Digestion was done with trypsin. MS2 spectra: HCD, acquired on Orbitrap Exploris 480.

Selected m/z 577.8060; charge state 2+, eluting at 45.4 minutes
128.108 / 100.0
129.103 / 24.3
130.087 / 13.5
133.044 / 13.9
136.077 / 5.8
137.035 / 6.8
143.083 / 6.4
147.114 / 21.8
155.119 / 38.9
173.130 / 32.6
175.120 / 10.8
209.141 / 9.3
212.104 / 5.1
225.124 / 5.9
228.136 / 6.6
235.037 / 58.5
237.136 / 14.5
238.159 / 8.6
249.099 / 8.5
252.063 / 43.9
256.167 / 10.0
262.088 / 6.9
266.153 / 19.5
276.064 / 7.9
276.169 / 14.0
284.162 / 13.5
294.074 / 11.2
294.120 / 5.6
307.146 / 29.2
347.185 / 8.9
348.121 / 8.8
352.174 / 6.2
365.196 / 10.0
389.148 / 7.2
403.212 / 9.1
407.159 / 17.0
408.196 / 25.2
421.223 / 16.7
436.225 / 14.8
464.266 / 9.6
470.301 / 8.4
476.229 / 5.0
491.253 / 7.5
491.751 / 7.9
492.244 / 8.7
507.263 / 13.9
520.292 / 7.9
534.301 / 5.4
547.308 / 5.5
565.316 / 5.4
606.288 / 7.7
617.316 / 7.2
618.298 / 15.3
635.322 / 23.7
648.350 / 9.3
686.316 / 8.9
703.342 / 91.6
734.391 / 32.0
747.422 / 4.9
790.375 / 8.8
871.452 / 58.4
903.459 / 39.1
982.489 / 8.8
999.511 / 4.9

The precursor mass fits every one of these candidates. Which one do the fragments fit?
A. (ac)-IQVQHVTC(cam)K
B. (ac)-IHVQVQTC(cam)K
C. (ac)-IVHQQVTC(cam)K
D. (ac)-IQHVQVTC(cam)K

D = (ac)-IQHVQVTC(cam)K. Matches among the b and y ions: 10 for A, 7 for B, 9 for C and 14 for D.

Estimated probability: 0.85
Labelled peaks: 128.108 = a1+, 129.103 = y1-H2O+, 130.087 = y1-NH3+, 133.044 = imm C(cam), 147.114 = y1+, 209.141 = HV-CO internal, 228.136 = VQ internal, 237.136 = HV internal, 256.167 = a2+, 262.088 = TC(cam) internal, 266.153 = b2-H2O+, 284.162 = b2+, 307.146 = y2+, 365.196 = QHV internal, 403.212 = b3-H2O+, 408.196 = y3+, 421.223 = b3+, 436.225 = y7++, 464.266 = HVQV internal, 491.253 = y8-H2O++, 491.751 = y8-NH3++, 507.263 = y4+, 520.292 = b4+, 617.316 = y5-H2O+, 618.298 = y5-NH3+, 635.322 = y5+, 648.350 = b5+, 734.391 = y6+, 747.422 = b6+, 871.452 = y7+, 982.489 = y8-NH3+, 999.511 = y8+